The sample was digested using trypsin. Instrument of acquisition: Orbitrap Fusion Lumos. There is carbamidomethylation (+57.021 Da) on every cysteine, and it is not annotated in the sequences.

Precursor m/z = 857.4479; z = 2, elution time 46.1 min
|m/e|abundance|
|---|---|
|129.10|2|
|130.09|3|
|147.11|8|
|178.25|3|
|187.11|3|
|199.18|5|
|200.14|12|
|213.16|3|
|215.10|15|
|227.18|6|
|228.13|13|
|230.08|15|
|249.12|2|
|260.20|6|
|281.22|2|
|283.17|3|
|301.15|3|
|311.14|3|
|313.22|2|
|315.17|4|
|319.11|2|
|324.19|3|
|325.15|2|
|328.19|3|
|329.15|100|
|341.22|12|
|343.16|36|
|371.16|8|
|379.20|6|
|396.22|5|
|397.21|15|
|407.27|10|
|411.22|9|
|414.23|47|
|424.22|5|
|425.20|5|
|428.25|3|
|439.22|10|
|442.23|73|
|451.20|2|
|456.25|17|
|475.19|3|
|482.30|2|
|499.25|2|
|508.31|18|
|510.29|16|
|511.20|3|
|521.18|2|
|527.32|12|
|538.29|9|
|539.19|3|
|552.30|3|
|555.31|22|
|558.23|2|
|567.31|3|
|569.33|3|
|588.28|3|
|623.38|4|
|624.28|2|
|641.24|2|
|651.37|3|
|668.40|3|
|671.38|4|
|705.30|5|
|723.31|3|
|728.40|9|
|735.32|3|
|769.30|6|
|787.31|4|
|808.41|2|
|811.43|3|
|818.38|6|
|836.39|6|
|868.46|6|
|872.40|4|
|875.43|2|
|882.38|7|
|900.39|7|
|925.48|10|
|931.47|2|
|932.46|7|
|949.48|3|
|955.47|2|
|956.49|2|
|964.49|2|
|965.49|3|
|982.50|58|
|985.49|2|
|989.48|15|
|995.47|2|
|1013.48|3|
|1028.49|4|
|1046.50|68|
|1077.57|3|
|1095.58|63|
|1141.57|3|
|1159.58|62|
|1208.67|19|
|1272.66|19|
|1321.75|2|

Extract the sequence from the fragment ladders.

Charge 2+ and m/z 857.4479 put the neutral mass of the precursor at 1712.881 Da.

y ladder, read from the C-terminal end, beginning with water plus a proton (19.018):
y1 147.11: +128.09 = K
y2 260.20: +113.09 = L/I
y3 407.27: +147.07 = F
y4 508.31: +101.04 = T
y5 671.38: +163.07 = Y
y6 728.40: +57.02 = G
y7 875.43: +147.03 = M(+15.99)
y8 932.46: +57.03 = G
y9 989.48: +57.02 = G
y10 1046.50: +57.02 = G
y11 1159.58: +113.08 = L/I
y12 1272.66: +113.08 = L/I
Gap from the last y ion to MH+: 441.23 = unidentified residues

b series, reading in from the N-terminus, initial value a proton (1.007):
b2 215.10: +214.09 = possibly D + V (order not shown)
b3 329.15: +114.05 = N
b4 442.23: +113.08 = L/I
b5 555.31: +113.08 = L/I
b6 668.40: +113.09 = L/I

Partial sequence: <214.09>NLLLGGGM[Oxidation]GYTFLK. Any L could be I.

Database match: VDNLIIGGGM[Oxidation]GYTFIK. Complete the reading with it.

Gap 214.09 -> VD (214.095)
The peptide's calculated mass is 1712.881 Da.

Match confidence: secure, 99%
Annotated peaks:
y1-H2O: 129.10
y1-NH3: 130.09
y1: 147.11
a2: 187.11
LI-CO internal: 199.18
NL-CO internal: 200.14
b2: 215.10
LI internal: 227.18
NL internal: 228.13
DN internal: 230.08
TF internal: 249.12
y2: 260.20
a3: 301.15
b3-H2O: 311.14
GGGM[Oxidation] internal: 319.11
b3: 329.15
NLI internal: 341.22
DNL internal: 343.16
y3: 407.27
a4: 414.23
b4-H2O: 424.22
b4-NH3: 425.20
b4: 442.23
DNLI internal: 456.25
y4: 508.31
a5: 527.32
b5-NH3: 538.29
b5: 555.31
b6-NH3: 651.37
b6: 668.40
y5: 671.38
y6: 728.40
y7-CH4SO: 811.43
y8-CH4SO: 868.46
y7: 875.43
y9-CH4SO: 925.48
y8: 932.46
y10-CH4SO: 982.50
y9: 989.48
y10-H2O: 1028.49
y10: 1046.50
y11-CH4SO: 1095.58
y11-H2O: 1141.57
y11: 1159.58
y12-CH4SO: 1208.67
y12: 1272.66
y13-CH4SO: 1321.75